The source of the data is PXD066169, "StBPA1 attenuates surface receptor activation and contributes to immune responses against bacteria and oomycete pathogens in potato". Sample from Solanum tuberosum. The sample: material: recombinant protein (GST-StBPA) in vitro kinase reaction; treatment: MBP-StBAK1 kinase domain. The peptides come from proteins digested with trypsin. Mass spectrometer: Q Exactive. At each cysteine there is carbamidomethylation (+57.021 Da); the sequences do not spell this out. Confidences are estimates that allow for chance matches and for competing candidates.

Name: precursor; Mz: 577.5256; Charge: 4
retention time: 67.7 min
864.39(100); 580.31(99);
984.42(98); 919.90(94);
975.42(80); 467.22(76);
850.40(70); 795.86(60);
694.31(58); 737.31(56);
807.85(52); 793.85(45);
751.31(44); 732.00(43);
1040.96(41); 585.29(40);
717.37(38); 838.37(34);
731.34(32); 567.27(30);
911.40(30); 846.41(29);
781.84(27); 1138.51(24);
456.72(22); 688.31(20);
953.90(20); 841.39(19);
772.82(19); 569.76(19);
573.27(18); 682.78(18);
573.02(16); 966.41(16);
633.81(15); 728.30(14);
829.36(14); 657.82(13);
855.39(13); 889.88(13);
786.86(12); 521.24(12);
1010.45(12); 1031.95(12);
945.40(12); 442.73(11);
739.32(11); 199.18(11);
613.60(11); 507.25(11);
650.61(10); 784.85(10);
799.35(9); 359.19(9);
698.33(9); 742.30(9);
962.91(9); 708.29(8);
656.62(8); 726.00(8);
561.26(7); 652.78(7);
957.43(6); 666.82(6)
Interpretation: LLLEYLEEKYEEHLYER with a calcium ion in place of two protons (+37.947 Da); the site is not settled
Probability correct: 90%
Protein: Glutathione S-transferase class-mu 26 kDa isozyme (P08515); Position in protein: 19-35
Peak annotations:
864.39(100) = b13^2; 580.31(99) = y4;
984.42(98) = y14^2; 919.90(94) = y13^2;
975.42(80) = y14-H2O^2; 467.22(76) = y3;
850.40(70) = none; 795.86(60) = b12^2;
694.31(58) = y15^3; 737.31(56) = none;
807.85(52) = none; 793.85(45) = none;
751.31(44) = none; 732.00(43) = y16^3;
1040.96(41) = y15^2; 585.29(40) = b9^2;
717.37(38) = y5; 838.37(34) = y12^2;
731.34(32) = b11^2; 567.27(30) = none;
911.40(30) = none; 846.41(29) = y6;
781.84(27) = none; 1138.51(24) = y8;
456.72(22) = none; 688.31(20) = none;
953.90(20) = none; 841.39(19) = none;
772.82(19) = y11-H2O^2; 569.76(19) = y8^2;
573.27(18) = prec-NH3^4; 682.78(18) = none;
573.02(16) = prec-H2O^4; 966.41(16) = none;
633.81(15) = y9^2; 728.30(14) = none;
829.36(14) = y12-H2O^2; 657.82(13) = b10-H2O^2;
855.39(13) = b13-H2O^2; 889.88(13) = none;
786.86(12) = b12-H2O^2; 521.24(12) = none;
1010.45(12) = none; 1031.95(12) = y15-H2O^2;
945.40(12) = none; 442.73(11) = none;
739.32(11) = none; 199.18(11) = a2;
613.60(11) = y13^3; 507.25(11) = none;
650.61(10) = none; 784.85(10) = none;
799.35(9) = none; 359.19(9) = y5^2;
698.33(9) = y10^2; 742.30(9) = none;
962.91(9) = none; 708.29(8) = none;
656.62(8) = y14^3; 726.00(8) = none;
561.26(7) = none; 652.78(7) = none;
957.43(6) = y7-H2O; 666.82(6) = b10^2